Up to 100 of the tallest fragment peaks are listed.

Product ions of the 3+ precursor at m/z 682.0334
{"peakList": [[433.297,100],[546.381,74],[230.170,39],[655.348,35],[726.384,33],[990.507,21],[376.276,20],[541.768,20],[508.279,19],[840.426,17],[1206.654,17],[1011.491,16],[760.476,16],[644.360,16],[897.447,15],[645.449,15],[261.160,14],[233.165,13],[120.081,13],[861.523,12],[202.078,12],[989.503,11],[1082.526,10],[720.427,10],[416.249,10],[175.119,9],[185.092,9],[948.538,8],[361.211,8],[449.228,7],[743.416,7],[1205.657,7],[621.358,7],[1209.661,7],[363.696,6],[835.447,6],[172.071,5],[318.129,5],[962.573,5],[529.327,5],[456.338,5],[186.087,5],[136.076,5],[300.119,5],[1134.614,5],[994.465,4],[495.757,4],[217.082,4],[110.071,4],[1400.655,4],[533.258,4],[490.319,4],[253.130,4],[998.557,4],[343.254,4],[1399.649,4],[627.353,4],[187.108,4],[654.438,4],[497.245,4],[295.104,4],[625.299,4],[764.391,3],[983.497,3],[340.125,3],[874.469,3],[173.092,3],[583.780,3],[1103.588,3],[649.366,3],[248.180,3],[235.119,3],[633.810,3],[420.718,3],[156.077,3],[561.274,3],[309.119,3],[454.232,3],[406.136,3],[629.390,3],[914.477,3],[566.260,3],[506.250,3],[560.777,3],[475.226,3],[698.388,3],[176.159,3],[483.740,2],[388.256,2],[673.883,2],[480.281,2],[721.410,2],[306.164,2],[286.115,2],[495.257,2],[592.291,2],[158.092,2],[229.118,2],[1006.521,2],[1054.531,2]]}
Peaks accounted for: {"376.276": "y1 +K[+229.1629]", "433.297": "y2 +G", "546.381": "y3 +I", "645.449": "y4 +V", "760.476": "y5 +D", "861.523": "y6 +T", "962.573": "y7 +T", "361.211": "b1 +[+229.1629]-M", "508.279": "b2 +F", "655.348": "b3 +F", "726.384": "b4 +A", "840.426": "b5 +N", "897.447": "b6 +G", "1011.491": "b7 +N", "1082.526": "b8 +A", "1399.649": "b11 +TTD", "994.465": "b7-NH3", "480.281": "a2", "627.353": "a3", "698.388": "a4", "983.497": "a7", "1054.531": "a8", "158.092": "AN-CO internal", "172.071": "NG internal", "173.092": "AT internal", "186.087": "AN internal", "217.082": "TD internal", "286.115": "NGN internal", "300.119": "TTD-H2O internal", "318.129": "TTD internal", "120.081": "immonium F", "230.170": "cleaved tag", "1400.655": "b11 isotope"}
Plausible peptides:
* [+229.1629]-MFFANGNATTDVIGK[+229.1629] | near certain
Molecular formula: C86[13C]8H148N20[15N]2O26S | Precursor error: -4.0 ppm | Bonds covered: 14 of 14 | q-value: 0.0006

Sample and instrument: The specimen is from Chryseobacterium sp. P567. Recorded for this sample: strain: WX1; material: cells; time: 24 h; medium: doxycycline degradation medium. Proteins were cut into peptides with trypsin. Fragmentation: HCD; instrument: Orbitrap Exploris 480.